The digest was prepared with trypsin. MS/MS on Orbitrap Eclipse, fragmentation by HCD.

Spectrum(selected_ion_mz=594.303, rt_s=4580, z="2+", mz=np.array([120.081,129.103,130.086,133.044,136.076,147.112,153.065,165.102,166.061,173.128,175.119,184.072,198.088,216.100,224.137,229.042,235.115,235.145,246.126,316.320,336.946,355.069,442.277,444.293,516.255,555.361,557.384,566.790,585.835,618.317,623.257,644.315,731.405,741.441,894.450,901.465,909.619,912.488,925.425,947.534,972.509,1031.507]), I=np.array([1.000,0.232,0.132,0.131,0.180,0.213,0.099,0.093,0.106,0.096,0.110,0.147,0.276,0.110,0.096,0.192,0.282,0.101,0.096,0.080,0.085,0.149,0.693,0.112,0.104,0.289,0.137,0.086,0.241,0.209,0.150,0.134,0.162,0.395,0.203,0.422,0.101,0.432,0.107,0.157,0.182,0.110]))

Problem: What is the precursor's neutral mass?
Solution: First m/z − 1.00728, then × 2: 1186.591 Da.

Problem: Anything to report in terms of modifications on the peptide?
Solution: The answer is yes: carbamidomethylation on C5.

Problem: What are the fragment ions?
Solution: 175.119 [y_1] | 442.277 [y_4] | 555.361 [y_5] | 741.441 [y_6] | 901.465 [y_7] | 972.509 [y_8] | 216.100 [b_3] | 198.088 [b_3-H2O] | 133.044 [imm. C(cam)]

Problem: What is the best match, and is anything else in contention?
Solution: GSAAC[+57.0215]WLPLGR, confident

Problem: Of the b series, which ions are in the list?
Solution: b3.

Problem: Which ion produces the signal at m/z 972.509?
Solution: The annotation at m/z 972.509 is y_8, which stands for the last 8 residues (ACWLPLGR), charge 1+.

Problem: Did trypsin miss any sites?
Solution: None were missed.